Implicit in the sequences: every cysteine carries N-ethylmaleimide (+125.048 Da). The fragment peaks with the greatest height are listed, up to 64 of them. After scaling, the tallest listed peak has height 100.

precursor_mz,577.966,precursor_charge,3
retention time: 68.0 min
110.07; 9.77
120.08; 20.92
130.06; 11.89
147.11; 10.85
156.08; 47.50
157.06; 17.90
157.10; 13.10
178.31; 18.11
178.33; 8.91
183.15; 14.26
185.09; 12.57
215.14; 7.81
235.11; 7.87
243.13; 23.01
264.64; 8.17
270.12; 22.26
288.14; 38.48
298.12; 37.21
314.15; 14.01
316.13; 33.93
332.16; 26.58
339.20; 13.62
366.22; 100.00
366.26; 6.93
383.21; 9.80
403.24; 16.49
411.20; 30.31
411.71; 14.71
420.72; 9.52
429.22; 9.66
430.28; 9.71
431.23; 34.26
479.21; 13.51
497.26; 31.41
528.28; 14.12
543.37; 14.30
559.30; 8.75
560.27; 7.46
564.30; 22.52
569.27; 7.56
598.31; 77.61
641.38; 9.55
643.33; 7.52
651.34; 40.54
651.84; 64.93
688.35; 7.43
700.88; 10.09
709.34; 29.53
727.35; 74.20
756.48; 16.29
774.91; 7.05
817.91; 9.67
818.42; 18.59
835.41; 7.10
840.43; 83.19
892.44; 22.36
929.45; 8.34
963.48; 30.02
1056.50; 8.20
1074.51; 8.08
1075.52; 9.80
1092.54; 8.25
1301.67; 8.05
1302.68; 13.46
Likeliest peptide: PSFVPLQAGFEHFQK
Est. probability: 99%
Molecular formula: C83H118N20O21
Theoretical neutral mass: 1730.8780 Da
Matched intensity: 26%
Backbone bonds with an ion: 12 of 14
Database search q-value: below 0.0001
Precursor neutral mass: 1730.876 Da
Annotated peaks:
ion	m/z
y11^2+	651.34
b4	431.23
y8	963.48
b3	332.16
y7	892.44
imm. F	120.08
a4	403.24
b5	528.28
b3-H2O	314.15
PLQ internal	339.20
a2	157.10
b2	185.09
y1	147.11
y12^2+	700.88
y9-NH3 13C	1075.52
imm. H	110.07
y14^2+	817.91
b6	641.38
y4	559.30
y9-NH3	1074.51
y11	1301.67
y5	688.35
y6	835.41

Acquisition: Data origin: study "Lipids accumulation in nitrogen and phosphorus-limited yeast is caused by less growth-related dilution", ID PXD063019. Species listed for the study: Yarrowia lipolytica and Rhodotorula toruloides. The protease used was trypsin. Peptides were fragmented with HCD.